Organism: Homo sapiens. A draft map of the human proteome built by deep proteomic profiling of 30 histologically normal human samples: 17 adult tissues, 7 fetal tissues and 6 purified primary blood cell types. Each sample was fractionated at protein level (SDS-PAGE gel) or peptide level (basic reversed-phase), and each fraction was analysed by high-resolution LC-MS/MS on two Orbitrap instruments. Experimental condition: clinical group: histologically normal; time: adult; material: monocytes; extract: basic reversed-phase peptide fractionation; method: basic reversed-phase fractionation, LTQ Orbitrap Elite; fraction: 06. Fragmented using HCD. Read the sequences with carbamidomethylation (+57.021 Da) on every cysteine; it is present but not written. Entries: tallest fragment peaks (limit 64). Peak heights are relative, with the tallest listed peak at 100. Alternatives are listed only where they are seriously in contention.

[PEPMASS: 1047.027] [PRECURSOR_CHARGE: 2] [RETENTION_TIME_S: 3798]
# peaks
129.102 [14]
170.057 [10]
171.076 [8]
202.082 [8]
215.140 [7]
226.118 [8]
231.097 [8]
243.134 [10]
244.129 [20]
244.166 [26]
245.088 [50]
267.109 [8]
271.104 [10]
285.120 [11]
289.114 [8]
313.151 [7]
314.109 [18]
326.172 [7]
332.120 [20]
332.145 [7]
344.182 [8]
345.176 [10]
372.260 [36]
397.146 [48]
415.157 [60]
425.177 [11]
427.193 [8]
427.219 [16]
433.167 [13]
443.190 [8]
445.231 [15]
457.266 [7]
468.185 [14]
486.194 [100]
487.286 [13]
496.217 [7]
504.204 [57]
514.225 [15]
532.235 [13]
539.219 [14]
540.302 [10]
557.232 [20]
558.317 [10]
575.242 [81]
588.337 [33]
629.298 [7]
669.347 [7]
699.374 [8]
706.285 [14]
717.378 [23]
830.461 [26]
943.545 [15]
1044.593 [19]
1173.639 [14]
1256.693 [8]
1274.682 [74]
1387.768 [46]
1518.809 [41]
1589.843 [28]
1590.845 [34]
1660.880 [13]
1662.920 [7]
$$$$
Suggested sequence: (carb)-SGGSTAAMITETIIETDKPK (confidence 0.99)
Modified residues: carbamylation on the N-terminus | Chemical formula: C87H149N23O34S | Backbone bonds with an ion: 16 of 19 | Organism: Homo sapiens | Observed mass: 2092.039 Da | Order not shown by the fragments: S1-G3, P19-K20
Peak assignments: {"486.194": "b(6)-18", "575.242": "b(7)", "1274.682": "y(11)", "415.157": "b(5)-18", "504.204": "b(6)", "245.088": "b(3)", "1387.768": "y(12)", "1518.809": "y(13)", "372.260": "y(3)", "1590.845": "y(14)+i", "588.337": "y(5)", "1589.843": "y(14)", "244.166": "y(2)", "830.461": "y(7)", "717.378": "y(6)", "332.120": "b(4)", "557.232": "b(7)-18", "244.129": "internal DK", "1044.593": "y(9)", "314.109": "b(4)-18", "943.545": "y(8)", "445.231": "internal ITET", "706.285": "b(8)", "129.102": "y(1)-18", "1173.639": "y(10)", "433.167": "b(5)", "487.286": "y(4)", "1660.880": "y(15)", "170.057": "b(2)-18", "243.134": "internal IE", "345.176": "internal TDK", "344.182": "internal ITE", "699.374": "y(6)-18", "231.097": "internal TE", "202.082": "internal GGS", "457.266": "internal ETII", "332.145": "internal TET", "215.140": "internal IT", "326.172": "internal ITE-18"}